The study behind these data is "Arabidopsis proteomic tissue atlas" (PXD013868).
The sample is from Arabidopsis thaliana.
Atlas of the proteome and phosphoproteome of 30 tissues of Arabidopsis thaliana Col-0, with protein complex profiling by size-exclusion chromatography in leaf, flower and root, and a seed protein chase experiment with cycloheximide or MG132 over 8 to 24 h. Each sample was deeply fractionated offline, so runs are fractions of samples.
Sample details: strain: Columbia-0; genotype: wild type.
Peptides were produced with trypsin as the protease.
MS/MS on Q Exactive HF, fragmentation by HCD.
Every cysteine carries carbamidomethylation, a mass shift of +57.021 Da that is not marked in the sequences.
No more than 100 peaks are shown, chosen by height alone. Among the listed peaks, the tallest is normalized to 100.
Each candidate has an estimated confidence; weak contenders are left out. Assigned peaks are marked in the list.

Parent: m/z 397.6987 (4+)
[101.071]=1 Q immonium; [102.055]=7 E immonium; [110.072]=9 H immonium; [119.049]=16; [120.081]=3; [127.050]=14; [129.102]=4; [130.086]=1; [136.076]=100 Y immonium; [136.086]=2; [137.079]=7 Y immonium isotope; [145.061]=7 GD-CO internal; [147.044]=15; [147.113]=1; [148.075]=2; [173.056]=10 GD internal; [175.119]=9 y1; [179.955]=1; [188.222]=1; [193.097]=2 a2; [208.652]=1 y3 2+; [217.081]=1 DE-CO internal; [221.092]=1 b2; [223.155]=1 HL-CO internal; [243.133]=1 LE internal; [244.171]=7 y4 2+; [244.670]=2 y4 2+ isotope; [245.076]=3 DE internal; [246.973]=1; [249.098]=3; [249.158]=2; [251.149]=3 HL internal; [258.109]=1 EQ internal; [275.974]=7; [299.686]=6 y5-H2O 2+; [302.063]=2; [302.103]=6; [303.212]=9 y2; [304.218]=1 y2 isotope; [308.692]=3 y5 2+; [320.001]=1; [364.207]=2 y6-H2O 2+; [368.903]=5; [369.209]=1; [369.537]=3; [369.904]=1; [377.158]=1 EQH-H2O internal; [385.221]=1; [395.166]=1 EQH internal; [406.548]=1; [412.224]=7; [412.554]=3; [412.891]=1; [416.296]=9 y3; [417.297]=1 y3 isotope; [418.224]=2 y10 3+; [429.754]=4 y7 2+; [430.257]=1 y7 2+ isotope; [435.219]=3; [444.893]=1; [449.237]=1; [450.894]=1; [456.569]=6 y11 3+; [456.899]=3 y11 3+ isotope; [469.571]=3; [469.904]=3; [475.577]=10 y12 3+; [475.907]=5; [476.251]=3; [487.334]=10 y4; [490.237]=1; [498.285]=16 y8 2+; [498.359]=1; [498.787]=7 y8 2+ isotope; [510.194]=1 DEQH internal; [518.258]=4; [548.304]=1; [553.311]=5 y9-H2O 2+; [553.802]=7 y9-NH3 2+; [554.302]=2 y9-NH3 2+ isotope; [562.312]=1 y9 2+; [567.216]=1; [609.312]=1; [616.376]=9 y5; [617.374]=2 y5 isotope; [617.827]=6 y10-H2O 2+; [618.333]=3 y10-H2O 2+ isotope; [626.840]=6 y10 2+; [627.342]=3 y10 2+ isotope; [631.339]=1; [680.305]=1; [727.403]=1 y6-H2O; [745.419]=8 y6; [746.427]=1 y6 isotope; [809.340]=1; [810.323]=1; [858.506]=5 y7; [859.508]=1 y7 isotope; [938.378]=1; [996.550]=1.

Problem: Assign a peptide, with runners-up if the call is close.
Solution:
- YGDEQHLEEALKR [firm, 99%]

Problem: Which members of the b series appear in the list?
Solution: b2.